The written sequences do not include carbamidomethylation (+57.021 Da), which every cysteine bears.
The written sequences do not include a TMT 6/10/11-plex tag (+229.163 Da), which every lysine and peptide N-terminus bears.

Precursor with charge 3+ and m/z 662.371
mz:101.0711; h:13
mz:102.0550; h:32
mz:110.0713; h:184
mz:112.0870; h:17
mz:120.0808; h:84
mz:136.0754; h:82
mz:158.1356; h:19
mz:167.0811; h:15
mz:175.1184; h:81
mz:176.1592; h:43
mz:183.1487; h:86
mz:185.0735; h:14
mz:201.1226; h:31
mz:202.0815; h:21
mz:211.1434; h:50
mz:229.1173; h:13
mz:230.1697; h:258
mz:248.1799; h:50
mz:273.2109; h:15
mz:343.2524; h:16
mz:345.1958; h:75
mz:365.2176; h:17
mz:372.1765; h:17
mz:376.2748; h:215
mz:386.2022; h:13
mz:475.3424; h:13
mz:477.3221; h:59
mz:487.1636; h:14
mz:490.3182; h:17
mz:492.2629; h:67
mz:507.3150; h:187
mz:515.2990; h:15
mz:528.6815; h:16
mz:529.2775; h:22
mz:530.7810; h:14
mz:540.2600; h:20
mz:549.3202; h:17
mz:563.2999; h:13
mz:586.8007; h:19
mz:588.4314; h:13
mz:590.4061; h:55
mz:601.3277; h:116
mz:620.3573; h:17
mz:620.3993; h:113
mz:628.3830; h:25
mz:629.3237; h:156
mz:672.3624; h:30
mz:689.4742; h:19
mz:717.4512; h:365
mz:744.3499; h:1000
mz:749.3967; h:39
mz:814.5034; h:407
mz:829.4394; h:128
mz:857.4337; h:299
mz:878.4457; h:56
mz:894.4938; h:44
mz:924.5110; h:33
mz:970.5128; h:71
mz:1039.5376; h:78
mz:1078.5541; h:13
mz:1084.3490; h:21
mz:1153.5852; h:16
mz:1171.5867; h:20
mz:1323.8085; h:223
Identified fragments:
376.2748	y1
507.3150	y2
620.3993	y3
717.4512	y4
814.5034	y5
345.1958	b1
492.2629	b2
629.3237	b3
744.3499	b4
857.4337	b5
970.5128	b6
529.2775	b7++
1171.5867	b8
1039.5376	b7-H2O
1153.5852	b8-H2O
601.3277	a3
829.4394	a5
183.1487	int(PL-CO)
201.1226	int(LS)
202.0815	int(SN)
211.1434	int(PL)
229.1173	int(DL)
110.0713	imm. H
120.0808	imm. F
230.1697	cleaved tag
Match: DFHDLLSNPPLMK
Match probability: 0.99
Intensity explained: 76%; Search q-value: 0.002; Residues whose order the peaks leave open: none

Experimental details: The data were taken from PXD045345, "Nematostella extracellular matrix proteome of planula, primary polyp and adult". Species of origin: Nematostella vectensis. Conditions of this sample: material: decellularized mesoglea (extracellular matrix). The sample was digested using trypsin. Spectra from Q Exactive.